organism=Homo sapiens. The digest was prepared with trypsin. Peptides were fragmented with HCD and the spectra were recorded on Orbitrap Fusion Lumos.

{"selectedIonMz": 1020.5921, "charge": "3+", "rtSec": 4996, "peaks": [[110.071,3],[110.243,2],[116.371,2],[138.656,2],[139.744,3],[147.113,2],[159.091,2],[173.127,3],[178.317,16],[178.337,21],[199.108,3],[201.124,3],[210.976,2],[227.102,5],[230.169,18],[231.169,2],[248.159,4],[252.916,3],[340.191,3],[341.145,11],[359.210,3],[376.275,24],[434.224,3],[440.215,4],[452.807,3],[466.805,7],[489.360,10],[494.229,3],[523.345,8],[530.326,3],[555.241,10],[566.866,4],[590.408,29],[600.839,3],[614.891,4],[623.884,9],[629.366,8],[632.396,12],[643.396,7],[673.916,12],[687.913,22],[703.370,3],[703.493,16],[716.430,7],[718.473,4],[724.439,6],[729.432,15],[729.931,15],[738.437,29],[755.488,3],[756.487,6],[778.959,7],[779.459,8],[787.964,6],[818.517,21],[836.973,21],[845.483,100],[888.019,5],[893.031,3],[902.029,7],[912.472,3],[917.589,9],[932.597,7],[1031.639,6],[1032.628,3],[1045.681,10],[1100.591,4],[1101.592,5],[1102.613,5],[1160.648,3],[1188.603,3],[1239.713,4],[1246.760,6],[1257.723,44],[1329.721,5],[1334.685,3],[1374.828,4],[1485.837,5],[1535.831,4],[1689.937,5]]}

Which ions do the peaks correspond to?
y1+ = 376.28, y2+ = 489.36, y3+ = 590.41, y4+ = 703.49, y5+ = 818.52, y6+ = 917.59, y7+ = 1031.64, y9+ = 1257.72, y9++ = 629.37, y11+ = 1485.84, b2+ = 718.47, b4+ = 932.60, b4++ = 466.81, b5+ = 1045.68, b5++ = 523.35, b6++ = 566.87, b7+ = 1246.76, b7++ = 623.88, b8+ = 1374.83, b8++ = 687.91, b9++ = 738.44, b10++ = 787.96, b11+ = 1689.94, b11++ = 845.48, b12++ = 902.03, y9-H2O+ = 1239.71, b9-H2O++ = 729.43, b9-NH3++ = 729.93, b10-H2O++ = 778.96, b10-NH3++ = 779.46, b11-NH3++ = 836.97, b12-H2O++ = 893.03, internal LS-CO = 173.13, internal PE-CO = 199.11, internal LS = 201.12, internal PE = 227.10, internal PEN = 341.15, internal PENV = 440.22, internal PENVD = 555.24, intact tag = 230.17

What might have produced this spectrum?
(tmt)-MK(tmt)TILSNQTVDIPENVDITLK(tmt)
Confidence in the match: high